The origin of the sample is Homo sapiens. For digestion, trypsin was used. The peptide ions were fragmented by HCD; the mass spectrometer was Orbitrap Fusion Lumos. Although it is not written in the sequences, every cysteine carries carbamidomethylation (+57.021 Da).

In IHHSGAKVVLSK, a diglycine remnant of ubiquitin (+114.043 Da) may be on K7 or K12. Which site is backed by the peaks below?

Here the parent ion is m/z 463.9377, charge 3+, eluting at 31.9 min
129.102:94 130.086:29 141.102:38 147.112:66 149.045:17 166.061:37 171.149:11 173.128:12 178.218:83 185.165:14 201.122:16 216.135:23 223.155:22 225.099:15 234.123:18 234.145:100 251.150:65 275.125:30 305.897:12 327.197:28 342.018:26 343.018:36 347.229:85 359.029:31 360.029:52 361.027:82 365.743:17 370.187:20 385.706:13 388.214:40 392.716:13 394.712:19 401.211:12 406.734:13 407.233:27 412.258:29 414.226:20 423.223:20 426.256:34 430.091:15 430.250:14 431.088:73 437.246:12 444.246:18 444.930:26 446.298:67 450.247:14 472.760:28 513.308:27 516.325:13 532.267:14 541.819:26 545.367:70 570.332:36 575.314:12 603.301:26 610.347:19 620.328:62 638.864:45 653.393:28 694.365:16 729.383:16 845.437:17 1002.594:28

Localized to K7: IHHSGAK(+114.04)VVLSK. y2 at 234.145, y3 at 347.229 and y5 at 545.367 will fit K7 but will not fit K12.

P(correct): 99%
Peak assignments: 129.102 -> y1-H2O, 130.086 -> y1-NH3, 147.112 -> y1, 216.135 -> y2-H2O, 223.155 -> a2, 234.145 -> y2, 251.150 -> b2, 347.229 -> y3, 388.214 -> b3, 423.223 -> b7²⁺, 446.298 -> y4, 472.760 -> b8²⁺, 532.267 -> b5, 545.367 -> y5, 570.332 -> y10²⁺, 603.301 -> b6, 638.864 -> y11²⁺, 845.437 -> b7, 1002.594 -> y9